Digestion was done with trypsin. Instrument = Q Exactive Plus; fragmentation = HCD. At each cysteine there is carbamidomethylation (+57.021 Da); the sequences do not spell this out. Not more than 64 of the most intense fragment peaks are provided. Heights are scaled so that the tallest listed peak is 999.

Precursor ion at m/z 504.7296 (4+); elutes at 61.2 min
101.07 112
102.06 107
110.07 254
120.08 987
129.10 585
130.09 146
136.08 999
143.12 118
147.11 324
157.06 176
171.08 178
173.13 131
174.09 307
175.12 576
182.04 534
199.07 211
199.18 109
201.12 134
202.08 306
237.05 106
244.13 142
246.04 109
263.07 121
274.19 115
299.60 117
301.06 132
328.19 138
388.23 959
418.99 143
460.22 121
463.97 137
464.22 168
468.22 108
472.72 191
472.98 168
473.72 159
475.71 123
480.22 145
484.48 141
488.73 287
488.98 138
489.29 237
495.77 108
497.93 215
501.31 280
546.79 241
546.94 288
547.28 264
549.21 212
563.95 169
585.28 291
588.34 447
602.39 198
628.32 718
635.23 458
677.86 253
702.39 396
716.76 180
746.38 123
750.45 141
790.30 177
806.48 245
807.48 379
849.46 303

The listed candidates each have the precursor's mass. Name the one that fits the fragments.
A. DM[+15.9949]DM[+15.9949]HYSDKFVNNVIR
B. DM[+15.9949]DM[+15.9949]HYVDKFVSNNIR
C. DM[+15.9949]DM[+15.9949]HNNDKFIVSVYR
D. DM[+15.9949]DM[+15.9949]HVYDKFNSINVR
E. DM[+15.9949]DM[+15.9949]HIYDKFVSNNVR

D
Matching the b and y ions to the spectrum gives 8 for A, 10 for B, 7 for C, 15 for D and 9 for E.

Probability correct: 0.99
Peak labels: 136.08 is Imm-Y; 120.08 is Imm-F; 388.23 is y3; 628.32 is y10^2; 175.12 is y1; 588.34 is y5; 702.39 is y6; 174.09 is int NS-CO; 202.08 is int NS; 849.46 is y7; 585.28 is y14^3; 546.94 is y13^3; 488.73 is p-CH4SO^4; 501.31 is y4; 110.07 is Imm-H; 677.86 is y11^2; 546.79 is y9^2; 497.93 is y12^3; 199.07 is b2-CH4SO; 244.13 is int DK; 488.98 is p-CH4SO^4 M+1; 201.12 is int SI; 173.13 is int SI-CO; 746.38 is y12^2; 263.07 is b2; 274.19 is y2